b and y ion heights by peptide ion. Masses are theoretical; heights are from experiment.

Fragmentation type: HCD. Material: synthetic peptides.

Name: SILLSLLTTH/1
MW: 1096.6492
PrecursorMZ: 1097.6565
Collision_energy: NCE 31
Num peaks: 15
156.077 56 y1
201.123 33 b2
257.124 46 y2
314.207 100 b3
358.172 78 y3
427.292 47 b4
471.256 63 y4
514.324 46 b5
584.340 31 y5
627.408 38 b6
671.372 42 y6
740.492 14 b7
784.456 15 y7
841.539 9 b8
897.540 13 y8

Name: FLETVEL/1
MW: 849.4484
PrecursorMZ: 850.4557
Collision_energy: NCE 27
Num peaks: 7
132.102 6 y1
261.160 21 b2
390.202 31 b3
461.261 20 y4
491.250 54 b4
590.318 100 b5
719.361 77 b6

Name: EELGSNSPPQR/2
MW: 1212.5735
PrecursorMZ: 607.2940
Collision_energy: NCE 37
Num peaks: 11
175.119 14 y1
259.092 49 b2
303.178 6 y2
372.177 4 b3
400.230 24 y3
497.283 90 y4
584.315 44 y5
698.358 36 y6
785.390 33 y7
842.411 100 y8
955.496 42 y9